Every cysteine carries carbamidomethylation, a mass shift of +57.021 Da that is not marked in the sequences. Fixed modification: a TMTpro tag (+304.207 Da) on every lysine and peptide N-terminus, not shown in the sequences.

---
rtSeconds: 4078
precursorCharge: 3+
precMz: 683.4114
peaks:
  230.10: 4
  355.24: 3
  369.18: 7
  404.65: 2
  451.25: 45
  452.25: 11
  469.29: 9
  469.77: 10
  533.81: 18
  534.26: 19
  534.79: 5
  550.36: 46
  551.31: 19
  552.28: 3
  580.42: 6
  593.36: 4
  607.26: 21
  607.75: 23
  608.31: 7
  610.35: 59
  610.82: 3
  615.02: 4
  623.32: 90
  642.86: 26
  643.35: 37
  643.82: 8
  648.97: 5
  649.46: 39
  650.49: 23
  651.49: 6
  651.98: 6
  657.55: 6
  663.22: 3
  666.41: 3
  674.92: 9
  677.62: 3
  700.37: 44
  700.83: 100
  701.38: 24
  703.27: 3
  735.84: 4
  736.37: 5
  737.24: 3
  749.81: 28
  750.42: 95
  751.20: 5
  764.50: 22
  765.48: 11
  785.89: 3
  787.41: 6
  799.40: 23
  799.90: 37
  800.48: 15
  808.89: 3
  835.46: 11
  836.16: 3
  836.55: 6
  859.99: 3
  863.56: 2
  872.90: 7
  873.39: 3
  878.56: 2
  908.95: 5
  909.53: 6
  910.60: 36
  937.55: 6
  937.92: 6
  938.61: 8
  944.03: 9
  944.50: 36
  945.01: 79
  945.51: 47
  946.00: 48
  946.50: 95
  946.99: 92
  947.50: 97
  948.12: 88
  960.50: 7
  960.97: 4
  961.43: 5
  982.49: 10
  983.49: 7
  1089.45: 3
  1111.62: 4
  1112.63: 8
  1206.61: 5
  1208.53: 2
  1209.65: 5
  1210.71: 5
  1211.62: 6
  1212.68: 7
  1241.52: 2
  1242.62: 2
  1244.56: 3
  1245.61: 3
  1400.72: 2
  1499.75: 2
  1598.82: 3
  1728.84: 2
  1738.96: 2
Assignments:
y1	451.25
y1 isotope	452.25
b3++	469.77
b4++	534.26
y2	550.36
y2 isotope	551.31
b5++	607.75
b6++	643.35
y3	649.46
b7++	700.83
b8++	750.42
y4	764.50
y4 isotope	765.48
b9++	799.90
y5	835.46
a3	909.53
b3	937.55
y6	982.49
y6 isotope	983.49
y7	1111.62
Ranked matches:
#1 KAEEFADVVK, confident, 99%
Elemental formula: C75[13C]21H157N15[15N]6O26
Precursor mass error: -0.6 ppm
Backbone bonds with an ion: 7 of 9
Species: Streptomyces formicae
Measured neutral mass: 2047.212 Da
Order not fixed by the main ion series: K1-E3

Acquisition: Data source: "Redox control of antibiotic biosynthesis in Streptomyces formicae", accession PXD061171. The sample material stems from Streptomyces formicae. Experimental condition: material: whole-cell biomass; medium: SFM agar; time: 5 days growth. Digestion: trypsin. Which instrument and fragmentation? Orbitrap Eclipse and CID. The fragment scans are low resolution (about ±0.5 m/z).